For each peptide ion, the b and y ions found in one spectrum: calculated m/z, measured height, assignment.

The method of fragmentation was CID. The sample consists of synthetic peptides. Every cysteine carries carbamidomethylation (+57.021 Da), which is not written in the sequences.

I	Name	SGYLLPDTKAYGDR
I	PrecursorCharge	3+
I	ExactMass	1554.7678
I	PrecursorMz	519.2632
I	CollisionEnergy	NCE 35
#m/z	Intensität	Zuordnung
174.0873	1	y3^2
175.1190	5	y1
255.6190	2	y4^2
290.1459	2	y2
291.1375	1	y5^2
308.1241	30	b3
347.1674	8	y3
355.1850	2	y6^2
405.7089	31	y7^2
421.2082	22	b4
463.2223	3	y8^2
488.2609	21	b9^2
510.2307	21	y4
511.7487	81	y9^2
523.7795	1	b10^2
534.2922	29	b5
568.2908	100	y10^2
581.2678	6	y5
605.3112	7	b11^2
624.8328	97	y11^2
631.3450	1	b6
691.3353	3	b13^2
706.3644	43	y12^2
709.3628	1	y6
734.8752	7	y13^2
746.3719	3	b7
810.4105	1	y7
847.4196	1	b8
925.4374	1	y8
975.5146	1	b9
1022.4902	1	y9
1046.5516	2	b10
1266.6365	1	b12
//

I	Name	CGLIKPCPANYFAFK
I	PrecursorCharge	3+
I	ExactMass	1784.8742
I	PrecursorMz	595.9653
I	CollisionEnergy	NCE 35
#m/z	Intensität	Zuordnung
183.1128	4	y3^2
218.0594	9	b2
294.1812	5	y2
331.1435	43	b3
335.1913	1	b6^2
338.1787	2	y5^2
365.2183	5	y3
395.2001	3	y6^2
415.2066	8	b7^2
444.2275	10	b4
463.7330	6	b8^2
479.2451	16	y8^2
499.2515	9	b9^2
512.2867	8	y4
556.2730	7	b10^2
559.2604	7	y9^2
572.3225	7	b5
607.7868	28	y10^2
637.8046	3	b11^2
669.3752	4	b6
671.8343	51	y11^2
675.3501	13	y5
711.3389	1	b12^2
728.3763	100	y12^2
746.8574	2	b13^2
784.9183	71	y13^2
789.3930	34	y6
813.4291	43	y14^2
820.3916	16	b14^2
829.4059	12	b7
860.4301	7	y7
926.4587	1	b8
957.4828	24	y8
997.4958	2	b9
1111.5387	1	b10
1117.5135	1	y9
1214.5663	10	y10
1274.6021	1	b11
1342.6613	1	y11
1492.7075	1	b13
1568.8293	1	y13
//

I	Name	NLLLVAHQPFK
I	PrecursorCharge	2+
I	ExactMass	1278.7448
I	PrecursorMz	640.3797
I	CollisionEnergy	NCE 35
#m/z	Intensität	Zuordnung
228.1343	14	b2
294.1812	5	y2
328.6794	1	y5^2
341.2183	72	b3
364.1979	1	y6^2
381.2371	1	b7^2
391.2340	41	y3
413.7321	5	y7^2
445.2664	1	b8^2
454.3024	28	b4
470.2742	10	y8^2
493.7927	1	b9^2
519.2925	17	y4
526.8162	56	y9^2
553.3708	14	b5
567.3269	1	b10^2
583.3582	7	y10^2
624.4079	11	b6
656.3515	36	y5
727.3886	81	y6
761.4669	23	b7
826.4570	100	y7
889.5254	49	b8
939.5411	91	y8
986.5782	3	b9
1052.6251	36	y9
1133.6466	15	b10
//

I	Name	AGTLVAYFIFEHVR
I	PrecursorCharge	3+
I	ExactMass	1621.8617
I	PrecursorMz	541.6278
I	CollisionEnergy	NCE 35
#m/z	Intensität	Zuordnung
175.1190	1	y1
206.1268	1	y3^2
230.1135	2	b3
270.6481	1	y4^2
274.1874	2	y2
343.1976	3	b4
344.1823	7	y5^2
400.7243	3	y6^2
411.2463	5	y3
442.2660	4	b5
474.2585	5	y7^2
513.3031	13	b6
540.2889	1	y4
555.7902	10	y8^2
591.3087	54	y9^2
640.8430	100	y10^2
675.3481	1	b12^2
676.3665	1	b7
687.3573	11	y5
697.3850	29	y11^2
724.8823	1	b13^2
747.9088	8	y12^2
776.4196	4	y13^2
800.4413	2	y6
823.4349	1	b8
936.5189	1	b9
947.5098	1	y7
1110.5731	1	y8
1181.6102	1	y9
1212.6299	1	b11
1349.6888	1	b12
//

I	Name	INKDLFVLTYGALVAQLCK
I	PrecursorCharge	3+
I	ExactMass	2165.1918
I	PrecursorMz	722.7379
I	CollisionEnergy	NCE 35
#m/z	Intensität	Zuordnung
210.6174	1	y3^2
228.1343	1	b2
307.1435	31	y2
310.1653	1	y5^2
356.2292	3	b3
366.2080	1	b6^2
416.2415	4	y7^2
420.2275	30	y3
451.7600	3	y8^2
471.2562	3	b4
472.2842	2	b8^2
480.2708	4	y9^2
522.8080	3	b9^2
548.2861	100	y4
561.8024	10	y10^2
584.3402	13	b5
604.3397	10	b10^2
612.3263	9	y11^2
619.3232	97	y5
632.8505	18	b11^2
668.3690	37	b12^2
668.8683	37	y12^2
718.3916	11	y6
718.4025	11	y13^2
731.4086	9	b6
774.4453	37	b14^2
791.9367	2	y14^2
809.9638	53	b15^2
830.4771	21	b7
831.4757	43	y7
848.4788	4	y15^2
873.9931	19	b16^2
902.5128	12	y8
905.9922	6	y16^2
930.5351	31	b17^2
943.5612	15	b8
959.5342	33	y9
1010.5504	38	b18^2
1044.6088	6	b9
1122.5975	7	y10
1207.6721	2	b10
1223.6453	2	y11
1264.6936	1	b11
1335.7307	2	b12
1336.7294	4	y12
1435.7977	1	y13
1448.8148	1	b13
1547.8832	1	b14
//

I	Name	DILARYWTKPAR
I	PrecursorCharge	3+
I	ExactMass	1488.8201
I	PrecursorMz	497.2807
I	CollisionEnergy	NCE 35
#m/z	Intensität	Zuordnung
172.1080	2	y3^2
175.1190	8	y1
229.1183	35	b2
236.1555	3	y4^2
246.1561	1	y2
285.1739	1	b5^2
286.6794	5	y5^2
342.2024	8	b3
343.2088	85	y3
366.7056	1	b6^2
379.7190	3	y6^2
413.2395	2	b4
461.2507	6	y7^2
471.3038	28	y4
510.2691	2	b8^2
539.3013	11	y8^2
569.3406	5	b5
572.3515	33	y5
574.8198	100	y9^2
622.8430	31	b10^2
658.3615	1	b11^2
687.9039	2	y11^2
732.4039	11	b6
758.4308	3	y6
918.4832	11	b7
921.4941	3	y7
1019.5309	16	b8
1147.6259	1	b9
1148.6323	1	y9
//

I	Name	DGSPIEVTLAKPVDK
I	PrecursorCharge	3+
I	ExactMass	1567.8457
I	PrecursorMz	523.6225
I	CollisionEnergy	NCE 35
#m/z	Intensität	Zuordnung
147.1128	1	y1
173.0557	4	b2
181.1077	1	y3^2
260.0877	15	b3
262.1397	1	y2
329.2001	1	y6^2
357.1405	1	b4
361.2082	1	y3
385.7422	2	y7^2
436.2660	5	y8^2
458.2609	5	y4
470.2245	2	b5
485.8002	13	y9^2
550.3215	11	y10^2
556.3033	1	b11^2
586.3559	3	y5
599.2672	2	b6
604.8297	3	b12^2
606.8635	15	y11^2
654.3639	5	b13^2
655.3900	100	y12^2
657.3930	6	y6
698.9059	21	y13^2
711.8774	4	b14^2
727.4167	10	y14^2
770.4771	1	y7
799.3832	1	b8
871.5247	1	y8
912.4673	1	b9
970.5931	1	y9
983.5044	1	b10
1099.6357	1	y10
1111.5994	1	b11
1208.6521	1	b12
1212.7198	1	y11
1307.7206	1	b13
//

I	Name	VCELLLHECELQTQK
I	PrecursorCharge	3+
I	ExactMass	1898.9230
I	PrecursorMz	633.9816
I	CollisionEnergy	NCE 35
#m/z	Intensität	Zuordnung
260.1064	10	b2
275.1714	1	y2
309.1845	1	y5^2
376.2191	3	y3
389.1489	5	b3
433.2336	1	b7^2
502.2330	2	b4
504.2776	2	y4
518.2424	1	y8^2
577.7703	3	b9^2
586.7719	10	y9^2
615.3171	2	b5
617.3617	8	y5
642.2916	1	b10^2
643.3139	3	y10^2
699.8559	12	y11^2
728.4011	5	b6
746.4043	23	y6
756.3979	23	y12^2
762.8629	3	b12^2
813.3867	7	b13^2
820.9193	100	y13^2
865.4600	1	b7
877.4160	12	b14^2
900.9346	24	y14^2
906.4349	2	y7
994.5026	1	b8
1035.4775	2	y8
1154.5333	1	b9
1172.5365	1	y9
1283.5759	1	b10
1285.6205	1	y10
1398.7046	1	y11
//

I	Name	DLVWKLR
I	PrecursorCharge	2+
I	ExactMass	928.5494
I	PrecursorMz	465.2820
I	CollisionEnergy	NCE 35
#m/z	Intensität	Zuordnung
175.1190	4	y1
229.1183	44	b2
288.2030	12	y2
301.6923	6	y4^2
321.6841	1	b5^2
328.1867	15	b3
351.2265	67	y5^2
378.2262	1	b6^2
407.7685	58	y6^2
416.2980	26	y3
514.2660	5	b4
602.3773	100	y4
642.3610	1	b5
701.4457	39	y5
755.4450	4	b6
//

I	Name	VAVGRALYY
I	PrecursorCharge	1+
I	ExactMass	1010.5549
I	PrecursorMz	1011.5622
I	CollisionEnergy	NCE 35
#m/z	Intensität	Zuordnung
327.2027	3	b4
345.1445	2	y2
458.2286	1	y3
483.3038	50	b5
529.2657	1	y4
554.3409	15	b6
667.4250	27	b7
685.3668	10	y5
742.3882	15	y6
830.4883	100	b8
841.4567	11	y7
912.4938	3	y8
//

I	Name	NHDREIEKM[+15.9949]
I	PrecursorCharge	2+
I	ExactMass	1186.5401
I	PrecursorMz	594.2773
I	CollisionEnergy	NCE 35
#m/z	Intensität	Zuordnung
166.0532	1	y1
252.1091	16	b2
262.1222	1	b4^2
294.1482	16	y2
326.6435	1	b5^2
333.1624	1	y5^2
367.1360	14	b3
383.1855	2	b6^2
411.2129	1	y6^2
423.1908	8	y3
447.7068	14	b7^2
468.7264	2	y7^2
511.7543	100	b8^2
523.2372	4	b4
536.2748	8	y4
537.2559	15	y8^2
652.2798	8	b5
665.3174	1	y5
765.3638	29	b6
821.4186	18	y6
894.4064	66	b7
936.4455	16	y7
1022.5014	46	b8
//

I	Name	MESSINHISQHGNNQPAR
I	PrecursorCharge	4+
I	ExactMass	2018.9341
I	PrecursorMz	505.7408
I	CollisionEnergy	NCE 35
#m/z	Intensität	Zuordnung
172.1080	2	y3^2
175.1190	7	y1
246.1561	1	y2
261.0904	100	b2
293.1588	2	y5^2
298.4827	1	y8^3
341.1689	1	y9^3
343.2088	46	y3
348.1224	11	b3
350.1803	1	y6^2
370.1796	3	y10^3
378.6910	12	y7^2
400.1738	14	b7^2
407.8743	1	y11^3
422.1961	9	b11^3
435.1544	4	b4
441.2033	11	b12^3
447.2205	23	y8^2
453.5606	25	y12^3
456.7158	18	b8^2
471.2674	10	y4
479.2176	13	b13^3
500.2318	14	b9^2
511.2498	4	y9^2
517.2319	6	b14^3
529.2696	19	y14^3
548.2385	8	b5
554.7657	82	y10^2
558.2803	68	y15^3
559.9181	23	b15^3
564.2611	4	b10^2
585.3104	10	y5
592.2690	1	b16^3
611.3078	48	y11^2
615.9481	3	b17^3
632.7906	20	b11^2
661.3013	2	b12^2
662.2814	6	b6
679.8372	9	y12^2
699.3533	7	y6
718.3228	5	b13^2
736.8587	18	y13^2
756.3748	19	y7
775.3442	5	b14^2
793.4008	6	y14^2
799.3403	5	b7
836.9167	1	y15^2
880.4328	1	y16^2
893.4337	2	y8
912.4244	1	b8
923.4185	1	b17^2
1021.4922	1	y9
1108.5243	1	y10
1127.5150	1	b10
//

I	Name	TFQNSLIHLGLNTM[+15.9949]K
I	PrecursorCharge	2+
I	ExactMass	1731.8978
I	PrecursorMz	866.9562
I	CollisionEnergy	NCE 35
#m/z	Intensität	Zuordnung
249.1234	1	b2
294.1482	2	y2
377.1819	4	b3
395.1959	6	y3
465.2473	1	y8^2
471.2456	1	b8^2
491.2249	5	b4
509.2388	14	y4
521.7893	1	y9^2
556.2984	1	b10^2
578.2569	6	b5
578.3314	6	y10^2
622.3229	11	y5
669.8619	1	b12^2
679.3444	65	y6
691.3409	10	b6
720.3857	4	b13^2
742.8981	24	y13^2
792.4284	38	y7
804.4250	17	b7
816.4323	15	y14^2
929.4873	100	y8
941.4839	38	b8
1042.5714	50	y9
1054.5680	63	b9
1111.5895	15	b10
1155.6554	20	y10
1224.6736	25	b11
1242.6875	16	y11
1338.7164	19	b12
1356.7303	16	y12
1439.7642	8	b13
1484.7889	2	y13
1586.7996	5	b14
1631.8574	1	y14
//